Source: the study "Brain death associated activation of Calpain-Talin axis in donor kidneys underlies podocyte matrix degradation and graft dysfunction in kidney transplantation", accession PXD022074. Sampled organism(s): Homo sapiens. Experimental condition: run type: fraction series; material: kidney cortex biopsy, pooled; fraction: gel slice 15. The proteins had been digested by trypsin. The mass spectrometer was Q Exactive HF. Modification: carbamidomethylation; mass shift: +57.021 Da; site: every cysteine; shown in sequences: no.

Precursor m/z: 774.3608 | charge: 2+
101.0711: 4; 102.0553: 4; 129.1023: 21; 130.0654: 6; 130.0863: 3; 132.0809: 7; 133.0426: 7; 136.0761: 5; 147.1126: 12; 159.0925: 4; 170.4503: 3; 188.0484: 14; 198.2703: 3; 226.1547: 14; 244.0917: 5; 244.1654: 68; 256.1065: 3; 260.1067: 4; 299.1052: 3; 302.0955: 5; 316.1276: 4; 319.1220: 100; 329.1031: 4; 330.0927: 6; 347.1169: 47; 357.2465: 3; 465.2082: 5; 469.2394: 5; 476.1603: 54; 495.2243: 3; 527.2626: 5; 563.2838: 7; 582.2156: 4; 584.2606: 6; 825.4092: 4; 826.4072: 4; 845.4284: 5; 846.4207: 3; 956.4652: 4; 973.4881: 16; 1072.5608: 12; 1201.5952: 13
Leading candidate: CWEVQDSGQTIPK
Confidence in the match: 0.99
Monoisotopic mass: 1546.7086 Da; Mass error: -1.0 ppm; Matched intensity: 80%; Bonds covered: 7 of 12; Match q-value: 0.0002; Taxon: Homo sapiens; Neutral mass: 1546.707 Da; Residues the ladder does not order: C1-W2, D6-T10
What each peak is:
  101.0711 Imm-Q
  102.0553 Imm-E
  129.1023 y1-H2O
  130.0863 y1-NH3
  133.0426 a1
  147.1126 y1
  159.0925 Imm-W
  226.1547 y2-H2O
  244.0917 internal-QD
  244.1654 y2
  316.1276 internal-WE
  319.1220 a2
  329.1031 b2-H2O
  347.1169 b2
  357.2465 y3
  476.1603 b3
  845.4284 y8
  956.4652 y9-NH3
  973.4881 y9
  1072.5608 y10
  1201.5952 y11